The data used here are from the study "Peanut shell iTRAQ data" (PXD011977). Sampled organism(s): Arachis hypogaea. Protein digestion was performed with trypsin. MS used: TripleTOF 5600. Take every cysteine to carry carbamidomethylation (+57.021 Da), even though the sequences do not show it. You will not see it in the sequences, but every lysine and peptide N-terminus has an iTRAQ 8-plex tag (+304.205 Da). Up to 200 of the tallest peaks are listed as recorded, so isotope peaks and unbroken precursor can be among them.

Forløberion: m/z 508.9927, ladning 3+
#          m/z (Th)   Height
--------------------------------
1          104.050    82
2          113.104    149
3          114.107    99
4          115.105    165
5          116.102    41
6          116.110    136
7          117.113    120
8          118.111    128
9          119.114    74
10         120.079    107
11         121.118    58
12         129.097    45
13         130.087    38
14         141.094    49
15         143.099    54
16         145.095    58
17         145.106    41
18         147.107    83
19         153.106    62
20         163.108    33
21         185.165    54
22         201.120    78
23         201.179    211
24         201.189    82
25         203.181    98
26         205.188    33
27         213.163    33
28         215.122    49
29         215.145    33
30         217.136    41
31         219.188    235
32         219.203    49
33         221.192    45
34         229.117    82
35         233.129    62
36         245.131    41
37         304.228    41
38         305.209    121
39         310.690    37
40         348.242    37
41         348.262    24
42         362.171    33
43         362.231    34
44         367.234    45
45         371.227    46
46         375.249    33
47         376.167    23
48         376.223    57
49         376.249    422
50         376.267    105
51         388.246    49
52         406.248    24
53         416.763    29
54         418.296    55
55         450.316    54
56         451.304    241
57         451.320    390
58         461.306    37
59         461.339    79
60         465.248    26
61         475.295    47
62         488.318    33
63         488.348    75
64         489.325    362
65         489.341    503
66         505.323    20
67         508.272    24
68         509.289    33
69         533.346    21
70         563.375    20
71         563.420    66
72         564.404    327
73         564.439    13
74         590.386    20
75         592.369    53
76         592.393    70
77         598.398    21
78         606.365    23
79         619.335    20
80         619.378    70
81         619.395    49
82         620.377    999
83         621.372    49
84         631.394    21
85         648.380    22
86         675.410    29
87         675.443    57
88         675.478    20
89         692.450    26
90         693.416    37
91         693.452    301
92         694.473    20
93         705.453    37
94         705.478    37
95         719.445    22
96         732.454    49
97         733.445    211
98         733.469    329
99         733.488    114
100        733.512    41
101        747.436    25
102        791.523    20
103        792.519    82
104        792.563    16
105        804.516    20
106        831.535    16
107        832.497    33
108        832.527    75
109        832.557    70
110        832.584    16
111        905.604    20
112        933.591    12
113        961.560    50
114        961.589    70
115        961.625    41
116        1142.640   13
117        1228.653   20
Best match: AIMLVELK (very high, 99%)
Calculated monoisotopic mass: 1523.9570 Da | Precursor error: -0.5 ppm | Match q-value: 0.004 | Measured neutral mass: 1523.956 Da | Residues whose order the peaks leave open: none
Annotated peaks: b3 620.377; b2 489.341; b1 376.249; y1 451.320; b4 733.469; y2 564.404; y3 693.452; tag reporter 115.105; tag reporter 113.104; tag reporter 116.110; tag reporter 118.111; tag reporter 117.113; tag reporter 114.107; immonium M 104.050; y4 792.519; a2 461.339; b5 832.527; tag reporter 119.114; tag reporter 121.118; y3-H2O 675.443; a3 592.369; b6 961.560; y4-NH3++ 388.246; tag reporter 116.102; internal IM-CO 217.136; internal IM 245.131; a1 348.262; y5 905.604